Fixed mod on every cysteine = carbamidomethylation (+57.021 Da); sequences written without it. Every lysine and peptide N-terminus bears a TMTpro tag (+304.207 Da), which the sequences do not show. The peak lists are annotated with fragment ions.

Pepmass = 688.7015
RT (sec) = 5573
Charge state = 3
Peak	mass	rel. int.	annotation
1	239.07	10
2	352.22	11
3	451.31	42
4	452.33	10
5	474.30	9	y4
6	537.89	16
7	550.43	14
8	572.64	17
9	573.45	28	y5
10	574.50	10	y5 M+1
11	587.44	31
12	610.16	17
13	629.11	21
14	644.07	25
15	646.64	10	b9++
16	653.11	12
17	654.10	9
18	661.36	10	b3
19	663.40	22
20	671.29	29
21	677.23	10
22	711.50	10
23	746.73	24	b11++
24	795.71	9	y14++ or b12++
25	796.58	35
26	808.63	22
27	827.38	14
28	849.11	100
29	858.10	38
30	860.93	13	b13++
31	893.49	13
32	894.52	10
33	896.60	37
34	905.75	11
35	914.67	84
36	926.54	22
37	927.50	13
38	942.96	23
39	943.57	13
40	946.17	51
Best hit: GLWDSLSVEEAVEAVR - probable
PTMs: only the fixed ones
Molecular formula: C85[13C]7H147N21[15N]2O30
Calculated monoisotopic mass: 2063.0860 Da
Precursor error: -1.6 ppm
Explained intensity: 12%
Bond coverage: 5 of 15
Observed mass: 2063.083 Da

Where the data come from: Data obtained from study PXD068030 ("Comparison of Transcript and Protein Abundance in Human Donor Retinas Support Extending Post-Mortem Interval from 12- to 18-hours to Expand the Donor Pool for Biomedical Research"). The sample was sourced from Homo sapiens. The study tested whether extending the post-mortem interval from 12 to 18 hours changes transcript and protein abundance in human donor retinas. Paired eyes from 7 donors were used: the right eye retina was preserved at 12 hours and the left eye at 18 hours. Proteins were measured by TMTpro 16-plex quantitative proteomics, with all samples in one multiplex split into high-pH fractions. Experimental condition: material: retina (macular punch inferior to fovea); mixed in multiplex: post-mortem interval 12 h and 18 h, 7 donors; fraction: high pH fraction 24% acetonitrile. Digestion protease: trypsin. Run on Orbitrap Eclipse, fragmented with CID. MS2 resolution: low (0.5 m/z tolerance).